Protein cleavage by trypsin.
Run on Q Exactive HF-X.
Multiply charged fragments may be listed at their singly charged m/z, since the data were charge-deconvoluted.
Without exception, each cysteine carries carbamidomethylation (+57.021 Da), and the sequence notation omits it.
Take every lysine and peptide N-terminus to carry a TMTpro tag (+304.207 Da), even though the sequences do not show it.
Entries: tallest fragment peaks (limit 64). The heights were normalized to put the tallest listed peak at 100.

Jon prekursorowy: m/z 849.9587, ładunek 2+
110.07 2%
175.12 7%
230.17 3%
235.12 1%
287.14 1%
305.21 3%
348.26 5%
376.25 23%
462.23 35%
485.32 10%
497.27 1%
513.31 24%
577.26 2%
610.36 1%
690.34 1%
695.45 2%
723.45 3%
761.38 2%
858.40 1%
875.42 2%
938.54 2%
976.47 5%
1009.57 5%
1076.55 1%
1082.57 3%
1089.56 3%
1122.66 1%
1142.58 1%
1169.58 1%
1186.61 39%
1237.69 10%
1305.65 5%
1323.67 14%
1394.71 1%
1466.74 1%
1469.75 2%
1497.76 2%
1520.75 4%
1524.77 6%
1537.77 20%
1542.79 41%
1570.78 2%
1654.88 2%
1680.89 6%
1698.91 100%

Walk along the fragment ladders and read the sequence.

The precursor sits at m/z 849.9587 with charge 2+, so the neutral mass is 1697.903 Da.

y series, reading in from the C-terminus, initial value water plus a proton (19.018):
y1 175.12: +156.10 = R
y ion 462.23: +287.11 = a gap that may be T + W (this step gives no order)
y ion 577.26: +115.03 = D
y ion 690.34: +113.08 = L/I
y ion 761.38: +71.04 = A
y ion 875.42: +114.04 = N
y ion 976.47: +101.05 = T
y ion 1089.56: +113.09 = L/I
y ion 1186.61: +97.05 = P
y ion 1323.67: +137.06 = H
Last y ion to MH+: 375.24 = A with the terminal +304.21

Reading the b ions from the N-terminus, with a proton (1.007) as the start:
b1 376.25: +375.24 = A with the terminal +304.21
b2 513.31: +137.06 = H
b3 610.36: +97.05 = P
b4 723.45: +113.09 = L/I
b6 938.54: +215.09 = a gap that may be N + T, or Q + S (this step gives no order)
b7 1009.57: +71.03 = A
b8 1122.66: +113.09 = L/I
b9 1237.69: +115.03 = D

That gives AHPLTNALD(287.11 Da)R; these steps do not settle the rest. I and L are not distinguished.

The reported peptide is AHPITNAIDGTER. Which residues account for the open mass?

Gap 287.11 -> GTE (287.112)
Calculated mass 1697.902 Da; observed 1697.903 Da.

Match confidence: 0.99
Peak assignments: parent (1698.91), y11 (1186.61), y4 (462.23), b2 (513.31), b1 (376.25), y12 (1323.67), b9 (1237.69), a2 (485.32), y1 (175.12), b7 (1009.57), y12-H2O (1305.65), y9 (976.47), a1 (348.26), tag ion (305.21), b4 (723.45), y10 (1089.56), b6 (938.54), y5 (577.26), y8 (875.42), imm(H) (110.07), y7 (761.38), a4 (695.45), y11-NH3 (1169.58), b8 (1122.66), y6 (690.34), internal HP (235.12), y2-NH3 (287.14), b3 (610.36), internal PITNA (497.27), y8-NH3 (858.40)